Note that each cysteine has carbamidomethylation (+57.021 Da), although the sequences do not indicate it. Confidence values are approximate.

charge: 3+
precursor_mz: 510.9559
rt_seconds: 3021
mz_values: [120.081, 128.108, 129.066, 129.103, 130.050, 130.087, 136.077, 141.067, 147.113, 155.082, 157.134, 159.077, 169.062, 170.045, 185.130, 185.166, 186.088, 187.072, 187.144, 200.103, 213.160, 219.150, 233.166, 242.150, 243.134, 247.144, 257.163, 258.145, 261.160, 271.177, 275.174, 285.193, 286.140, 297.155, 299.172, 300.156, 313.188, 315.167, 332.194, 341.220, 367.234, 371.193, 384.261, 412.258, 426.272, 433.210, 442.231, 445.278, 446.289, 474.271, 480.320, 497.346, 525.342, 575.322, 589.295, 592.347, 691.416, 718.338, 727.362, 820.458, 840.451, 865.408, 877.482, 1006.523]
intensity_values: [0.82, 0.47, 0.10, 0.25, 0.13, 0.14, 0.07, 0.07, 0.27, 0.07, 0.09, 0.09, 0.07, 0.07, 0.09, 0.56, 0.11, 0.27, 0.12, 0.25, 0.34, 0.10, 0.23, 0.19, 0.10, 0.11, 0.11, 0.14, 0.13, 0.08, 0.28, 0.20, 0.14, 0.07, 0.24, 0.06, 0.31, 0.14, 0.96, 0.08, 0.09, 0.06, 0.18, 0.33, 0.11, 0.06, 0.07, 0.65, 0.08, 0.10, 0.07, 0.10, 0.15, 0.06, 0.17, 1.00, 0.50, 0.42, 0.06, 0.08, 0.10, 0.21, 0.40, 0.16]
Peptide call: VLAGALEGEVFIGQK [very high]
Precursor mass error: +0.3 ppm | Bond coverage: 12 of 14 | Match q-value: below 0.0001 | Neutral mass: 1529.846 Da | Residues whose order the peaks leave open: V1-L2, A3-G4
Explained peaks: 592.347 = y(5); 332.194 = y(3); 120.081 = immonium F; 445.278 = y(4); 185.166 = a(2); 691.416 = y(6); 877.482 = y(8); 213.160 = b(2); 412.258 = b(5); 313.188 = int(LAGA); 275.174 = y(2); 187.072 = int(EG); 147.113 = y(1); 129.103 = y(1)-H2O; 200.103 = int(AGA); 299.172 = int(IGQ); 233.166 = int(FI-CO); 242.150 = int(LAG); 384.261 = a(5); 1006.523 = y(9); 525.342 = b(6); 130.087 = y(1)-NH3; 315.167 = y(3)-NH3; 258.145 = y(2)-NH3; 286.140 = int(GEV); 261.160 = int(FI); 186.088 = int(GQ); 257.163 = y(2)-H2O; 247.144 = int(VF); 840.451 = b(9); 219.150 = int(VF-CO); 497.346 = a(6); 243.134 = int(LE); 129.066 = int(AG); 159.077 = int(EG-CO); 185.130 = int(LA); 157.134 = int(LA-CO); 341.220 = b(4); 820.458 = y(7); 169.062 = int(EG-H2O); 575.322 = y(5)-NH3; 433.210 = int(GEVF); 300.156 = int(LEG); 371.193 = int(GALE)

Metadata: The biological material was derived from Fusarium graminearum. Experimental condition: extract: stress granule-enriched fraction. Enzyme used for proteolysis: trypsin. Mass spectrometer: Q Exactive.